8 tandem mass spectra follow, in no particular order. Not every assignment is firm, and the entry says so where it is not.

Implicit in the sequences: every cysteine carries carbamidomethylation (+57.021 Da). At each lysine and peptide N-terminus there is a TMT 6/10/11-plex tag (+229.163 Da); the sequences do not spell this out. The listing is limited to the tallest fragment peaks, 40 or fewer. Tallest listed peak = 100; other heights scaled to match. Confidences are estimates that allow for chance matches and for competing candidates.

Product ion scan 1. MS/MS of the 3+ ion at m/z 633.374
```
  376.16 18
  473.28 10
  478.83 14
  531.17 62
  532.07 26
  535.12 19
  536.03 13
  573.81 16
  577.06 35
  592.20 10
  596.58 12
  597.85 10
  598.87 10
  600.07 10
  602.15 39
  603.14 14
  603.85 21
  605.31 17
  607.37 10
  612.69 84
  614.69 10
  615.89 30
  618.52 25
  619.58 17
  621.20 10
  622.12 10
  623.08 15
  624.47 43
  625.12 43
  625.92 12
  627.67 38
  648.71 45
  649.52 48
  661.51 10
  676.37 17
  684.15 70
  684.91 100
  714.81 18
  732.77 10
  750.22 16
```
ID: ISALTIAGLNIAPCVR
How sure: highly likely
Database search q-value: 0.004
Observed mass: 1897.100 Da
Explained peaks:
- a3, 473.28
- b8++, 478.83
- y4, 531.17
- y4 M+1, 532.07
- y5, 602.15
- y5 M+1, 603.14
- precursor-H2O+++, 627.67
- b11++, 648.71
- b12++, 684.91

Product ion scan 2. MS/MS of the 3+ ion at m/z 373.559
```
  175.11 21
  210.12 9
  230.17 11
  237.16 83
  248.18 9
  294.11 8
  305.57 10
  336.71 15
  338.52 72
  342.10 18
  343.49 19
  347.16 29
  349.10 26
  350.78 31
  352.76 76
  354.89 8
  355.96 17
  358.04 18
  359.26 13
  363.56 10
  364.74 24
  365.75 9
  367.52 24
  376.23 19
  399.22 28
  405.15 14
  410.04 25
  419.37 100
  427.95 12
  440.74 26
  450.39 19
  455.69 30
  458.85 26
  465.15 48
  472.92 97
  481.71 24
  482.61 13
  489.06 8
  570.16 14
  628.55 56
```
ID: RGGSLPFR
How sure: almost certain
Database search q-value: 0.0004
Observed mass: 1117.655 Da
Explained peaks:
- y1, 175.11
- b4++, 294.11
- y6++, 338.52
- b5++, 350.78
- b6++, 399.22
- y3, 419.37
- b7++, 472.92

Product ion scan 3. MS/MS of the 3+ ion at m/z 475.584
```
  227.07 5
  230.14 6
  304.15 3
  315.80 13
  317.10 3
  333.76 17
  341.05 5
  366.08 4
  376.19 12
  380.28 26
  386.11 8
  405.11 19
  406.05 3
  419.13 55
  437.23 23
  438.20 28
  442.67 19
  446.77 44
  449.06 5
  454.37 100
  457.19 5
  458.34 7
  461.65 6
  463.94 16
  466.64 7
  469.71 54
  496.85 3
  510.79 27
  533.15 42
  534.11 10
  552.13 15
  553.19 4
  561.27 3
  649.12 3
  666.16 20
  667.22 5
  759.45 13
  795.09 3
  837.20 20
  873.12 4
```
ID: GVFPENFTER
How sure: almost certain
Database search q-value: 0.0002
Observed mass: 1423.730 Da
Explained peaks:
- y2, 304.15
- b4++, 315.80
- y5++, 333.76
- b5++, 380.28
- b2, 386.11
- y3, 405.11
- y3 M+1, 406.05
- b6++, 437.23
- y7-NH3++ or y7-H2O++, 438.20
- y7++, 446.77
- precursor-H2O+++, 469.71
- b7++, 510.79
- b3, 533.15
- y4, 552.13
- y4 M+1, 553.19
- y5-NH3, 649.12
- y5, 666.16
- y5 M+1, 667.22
- y6, 795.09

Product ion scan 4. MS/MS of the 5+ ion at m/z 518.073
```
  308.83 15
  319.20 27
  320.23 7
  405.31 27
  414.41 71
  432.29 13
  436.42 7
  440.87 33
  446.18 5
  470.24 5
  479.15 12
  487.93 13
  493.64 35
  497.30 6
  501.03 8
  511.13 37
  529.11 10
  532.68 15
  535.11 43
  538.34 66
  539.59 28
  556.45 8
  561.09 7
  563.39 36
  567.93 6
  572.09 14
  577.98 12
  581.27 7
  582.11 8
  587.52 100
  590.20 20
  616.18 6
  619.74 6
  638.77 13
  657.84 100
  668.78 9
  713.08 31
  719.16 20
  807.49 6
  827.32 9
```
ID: TDHGADIVSRPPHFPGGPSLGSR
How sure: almost certain
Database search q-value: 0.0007
Observed mass: 2585.329 Da
Explained peaks:
- y6++, 308.83
- y3, 319.20
- y4, 432.29
- b2, 446.18
- b7++, 470.24
- y10++ or y14+++, 487.93
- b13+++, 538.34
- y11++, 556.45
- b9++, 563.39
- b14+++, 587.52
- y6, 616.18
- b16+++, 638.77
- b17+++, 657.84
- y20+++, 668.78
- b19+++, 719.16
- y9, 827.32

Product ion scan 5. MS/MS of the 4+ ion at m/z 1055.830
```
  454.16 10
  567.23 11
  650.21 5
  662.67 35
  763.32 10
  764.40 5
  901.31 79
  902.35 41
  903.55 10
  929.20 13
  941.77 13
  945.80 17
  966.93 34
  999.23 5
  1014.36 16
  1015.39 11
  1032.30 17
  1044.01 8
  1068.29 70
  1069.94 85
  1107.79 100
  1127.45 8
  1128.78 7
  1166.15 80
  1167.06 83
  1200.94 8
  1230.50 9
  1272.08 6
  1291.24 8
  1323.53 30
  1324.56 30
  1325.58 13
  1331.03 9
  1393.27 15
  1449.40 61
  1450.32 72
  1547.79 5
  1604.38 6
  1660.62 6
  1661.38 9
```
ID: YWGTPIPIVHCPACGPVPVPLQDLPVILPSIASLTGR
How sure: about even
Observed mass: 4219.291 Da
Explained peaks:
- y13++, 662.67
- y9, 901.31
- y9 M+1, 902.35
- b6-H2O, 929.20
- b14++, 941.77
- y18++, 945.80
- y10, 1014.36
- y10 M+1, 1015.39
- y20++, 1044.01
- b17++, 1068.29
- y11, 1127.45
- b19++, 1166.15
- y13, 1323.53
- y13 M+1, 1324.56
- b24++, 1449.40
- b26++, 1547.79
- b28++, 1660.62

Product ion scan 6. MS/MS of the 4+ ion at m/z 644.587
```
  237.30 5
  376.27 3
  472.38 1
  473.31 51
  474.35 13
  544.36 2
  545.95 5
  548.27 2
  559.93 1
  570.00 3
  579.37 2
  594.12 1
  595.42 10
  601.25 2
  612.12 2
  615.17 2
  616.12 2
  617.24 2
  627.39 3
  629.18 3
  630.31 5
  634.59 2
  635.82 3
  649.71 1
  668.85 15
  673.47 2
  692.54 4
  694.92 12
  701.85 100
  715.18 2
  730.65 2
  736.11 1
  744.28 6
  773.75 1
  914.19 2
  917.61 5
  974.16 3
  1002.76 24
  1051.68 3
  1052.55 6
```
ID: NSEICQEVQAVCDALGVPK
How sure: highly likely
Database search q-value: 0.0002
Observed mass: 2574.319 Da
Explained peaks:
- y2++, 237.30
- y1, 376.27
- y2, 473.31
- y2 M+1, 474.35
- b8++, 595.42
- y10++, 630.31
- b4, 673.47
- b10++, 694.92
- b11++, 744.28
- b14++, 917.61
- b15++, 974.16
- b16++, 1002.76

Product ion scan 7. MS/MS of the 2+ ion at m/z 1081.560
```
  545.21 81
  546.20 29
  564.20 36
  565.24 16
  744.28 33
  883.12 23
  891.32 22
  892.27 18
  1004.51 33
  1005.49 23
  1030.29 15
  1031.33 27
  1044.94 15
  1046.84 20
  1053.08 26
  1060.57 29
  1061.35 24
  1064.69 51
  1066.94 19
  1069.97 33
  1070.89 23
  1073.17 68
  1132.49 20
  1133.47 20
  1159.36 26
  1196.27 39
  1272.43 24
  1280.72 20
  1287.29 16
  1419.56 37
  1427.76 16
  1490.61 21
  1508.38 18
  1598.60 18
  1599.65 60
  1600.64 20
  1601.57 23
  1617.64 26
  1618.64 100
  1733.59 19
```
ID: SIDQAFLQFFGDEFLR
How sure: highly likely
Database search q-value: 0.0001
Observed mass: 2161.105 Da
Explained peaks:
- b3, 545.21
- y4, 564.20
- y4 M+1, 565.24
- b5, 744.28
- b6, 891.32
- b7, 1004.51
- b7 M+1, 1005.49
- y8, 1030.29
- b8, 1132.49
- b12, 1598.60
- y13, 1617.64

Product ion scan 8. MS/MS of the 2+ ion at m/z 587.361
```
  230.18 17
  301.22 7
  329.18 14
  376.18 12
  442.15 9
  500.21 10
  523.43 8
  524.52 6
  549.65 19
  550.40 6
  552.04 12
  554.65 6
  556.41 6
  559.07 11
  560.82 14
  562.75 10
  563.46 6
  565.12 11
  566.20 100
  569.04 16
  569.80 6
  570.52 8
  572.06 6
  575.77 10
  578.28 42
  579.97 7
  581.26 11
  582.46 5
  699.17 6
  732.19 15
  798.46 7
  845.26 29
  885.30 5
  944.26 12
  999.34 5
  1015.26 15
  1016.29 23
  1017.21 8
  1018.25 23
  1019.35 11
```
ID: VLGVTVSGGR
How sure: almost certain
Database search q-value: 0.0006
Observed mass: 1172.707 Da
Explained peaks:
- a1, 301.22
- b1, 329.18
- y4, 376.18
- b2, 442.15
- y6-NH3, 559.07
- precursor-H2O++, 578.28
- b5, 699.17
- y8, 732.19
- b6, 798.46
- y9, 845.26
- b7, 885.30
- b9, 999.34

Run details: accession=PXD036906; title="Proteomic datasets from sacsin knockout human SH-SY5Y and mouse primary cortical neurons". This sample is of Mus musculus origin. Proteins were cut into peptides with trypsin. Fragmented by CID. Expect fragment mass errors of up to 0.5 m/z.